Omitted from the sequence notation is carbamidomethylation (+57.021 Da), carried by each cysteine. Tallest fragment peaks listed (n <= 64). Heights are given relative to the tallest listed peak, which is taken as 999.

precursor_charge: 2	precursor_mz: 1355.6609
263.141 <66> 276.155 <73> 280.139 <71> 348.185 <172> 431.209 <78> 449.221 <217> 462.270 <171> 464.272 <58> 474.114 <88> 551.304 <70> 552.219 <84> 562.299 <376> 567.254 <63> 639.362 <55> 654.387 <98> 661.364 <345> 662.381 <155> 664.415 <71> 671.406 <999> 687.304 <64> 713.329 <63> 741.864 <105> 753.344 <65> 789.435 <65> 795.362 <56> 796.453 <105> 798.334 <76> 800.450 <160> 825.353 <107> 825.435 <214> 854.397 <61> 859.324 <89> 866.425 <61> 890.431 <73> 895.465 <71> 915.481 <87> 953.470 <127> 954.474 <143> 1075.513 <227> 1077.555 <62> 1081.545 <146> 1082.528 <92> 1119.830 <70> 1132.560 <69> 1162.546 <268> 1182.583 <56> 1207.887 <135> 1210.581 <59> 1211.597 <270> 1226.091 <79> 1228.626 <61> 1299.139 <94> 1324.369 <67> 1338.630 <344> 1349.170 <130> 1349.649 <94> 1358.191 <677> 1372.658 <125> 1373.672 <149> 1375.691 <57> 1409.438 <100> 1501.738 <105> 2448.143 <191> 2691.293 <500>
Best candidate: YVWLVYEQEQPLSCDEPILSNK - high
Modified residues: only the fixed ones; Chemical formula: C123H184N28O39S; Calculated monoisotopic mass: 2709.2996 Da; Bond coverage: 14 of 21; Order not shown by the fragments: Y1-V2, Y6-E7, P11-L12, P17-L19, S20-K22
Peak assignments:
348.185	y3
671.406	y6
800.450	y7
915.481	y8
1075.513	y9
1162.546	y10
1372.658	y12
2448.143	y20
263.141	b2
449.221	b3
562.299	b4
661.364	b5
953.470	b7
1081.545	b8
1210.581	b9
1338.630	b10
654.387	y6-NH3
741.864	y13-H2O²⁺
431.209	b3-H2O
1182.583	a9
954.474	b7 iso1
1373.672	y12 iso1

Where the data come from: Sample source (organism): Mus musculus. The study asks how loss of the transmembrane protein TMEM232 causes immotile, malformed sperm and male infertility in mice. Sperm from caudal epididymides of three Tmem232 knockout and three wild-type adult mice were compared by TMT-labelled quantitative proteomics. Conditions of this sample: material: sperm from caudal epididymis; time: 8 weeks old; multiplexed genotypes: Tmem232 knockout and wild type. enzyme=trypsin. Which instrument? timsTOF Pro. Peaks come from MaxQuant's processed lists, in which most multiply charged fragments are given as 1+.